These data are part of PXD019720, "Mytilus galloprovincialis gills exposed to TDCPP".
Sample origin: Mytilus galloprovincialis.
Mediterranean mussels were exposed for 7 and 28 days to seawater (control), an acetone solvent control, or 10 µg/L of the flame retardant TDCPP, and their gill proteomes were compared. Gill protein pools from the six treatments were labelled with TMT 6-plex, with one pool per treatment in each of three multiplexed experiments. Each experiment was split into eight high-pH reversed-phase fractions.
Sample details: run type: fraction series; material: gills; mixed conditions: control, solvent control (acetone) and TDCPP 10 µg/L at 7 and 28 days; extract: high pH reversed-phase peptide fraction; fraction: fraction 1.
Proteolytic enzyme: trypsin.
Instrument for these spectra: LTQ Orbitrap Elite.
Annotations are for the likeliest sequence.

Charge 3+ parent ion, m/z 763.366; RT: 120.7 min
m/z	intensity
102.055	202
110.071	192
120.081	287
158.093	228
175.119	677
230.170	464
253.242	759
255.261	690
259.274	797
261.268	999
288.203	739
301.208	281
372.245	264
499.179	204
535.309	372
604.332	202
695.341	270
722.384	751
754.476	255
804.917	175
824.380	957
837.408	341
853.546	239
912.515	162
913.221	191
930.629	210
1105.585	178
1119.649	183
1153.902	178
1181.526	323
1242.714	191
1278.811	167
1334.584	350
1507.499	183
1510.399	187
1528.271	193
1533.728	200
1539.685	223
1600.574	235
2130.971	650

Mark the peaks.
175.119: y1, 288.203: y2, 722.384: y6, 837.408: y7, 301.208: b1, 372.245: b2, 535.309: b3, 695.341: b4, 824.380: b5, 1181.526: b8, 158.093: y1-NH3, 1334.584: y11-NH3, 102.055: imm. E, 120.081: imm. F, 230.170: whole tag

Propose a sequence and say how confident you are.
1) [TMT6plex]-AAYC[Carbamidomethyl]ELEDNRDGTFELR: 99%

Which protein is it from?
Filamin (MGAL_10B000650, A0A8B6DL76), residues 1875 to 1891.

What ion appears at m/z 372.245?
The ion b2 gives the peak at m/z 372.245; it corresponds to the first 2 residues (AA), charge 1+.